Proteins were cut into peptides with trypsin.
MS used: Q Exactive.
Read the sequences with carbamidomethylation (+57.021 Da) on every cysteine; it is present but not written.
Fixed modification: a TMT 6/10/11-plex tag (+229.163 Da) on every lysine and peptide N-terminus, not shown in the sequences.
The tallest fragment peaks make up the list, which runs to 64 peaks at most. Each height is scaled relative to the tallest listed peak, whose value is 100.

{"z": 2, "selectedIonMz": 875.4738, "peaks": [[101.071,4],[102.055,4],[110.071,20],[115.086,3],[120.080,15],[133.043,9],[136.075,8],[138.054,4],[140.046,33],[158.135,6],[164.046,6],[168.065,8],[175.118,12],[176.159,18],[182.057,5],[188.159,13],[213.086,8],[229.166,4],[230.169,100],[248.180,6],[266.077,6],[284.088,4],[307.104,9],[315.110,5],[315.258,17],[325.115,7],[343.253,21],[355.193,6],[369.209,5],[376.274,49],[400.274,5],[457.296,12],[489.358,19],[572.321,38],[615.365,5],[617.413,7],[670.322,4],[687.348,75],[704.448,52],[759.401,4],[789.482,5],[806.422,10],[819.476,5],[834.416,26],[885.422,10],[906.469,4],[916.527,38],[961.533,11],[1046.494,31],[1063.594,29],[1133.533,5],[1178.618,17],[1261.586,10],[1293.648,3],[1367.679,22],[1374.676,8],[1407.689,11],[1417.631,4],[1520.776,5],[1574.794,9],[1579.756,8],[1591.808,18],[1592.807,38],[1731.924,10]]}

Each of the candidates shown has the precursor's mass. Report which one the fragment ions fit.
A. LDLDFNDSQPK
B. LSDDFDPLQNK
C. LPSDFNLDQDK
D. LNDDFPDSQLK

Candidate D, LNDDFPDSQLK. Totals of matched b and y ions: 4 for A, 4 for B, 5 for C and 19 for D.

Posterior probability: 99%
Peak identities: immonium Q (101.07); immonium F (120.08); PD internal (213.09); cleaved tag (230.17); a(1) (315.26); b(1) (343.25); y(1) (376.27); b(2) (457.30); y(2) (489.36); b(3) (572.32); y(3) (617.41); b(4)-NH3 (670.32); b(4) (687.35); y(4) (704.45); a(5) (806.42); y(5) (819.48); b(5) (834.42); y(6) (916.53); b(7) (1046.49); y(7) (1063.59); b(8) (1133.53); y(8) (1178.62); b(9) (1261.59); y(9) (1293.65); b(10) (1374.68); y(10) (1407.69)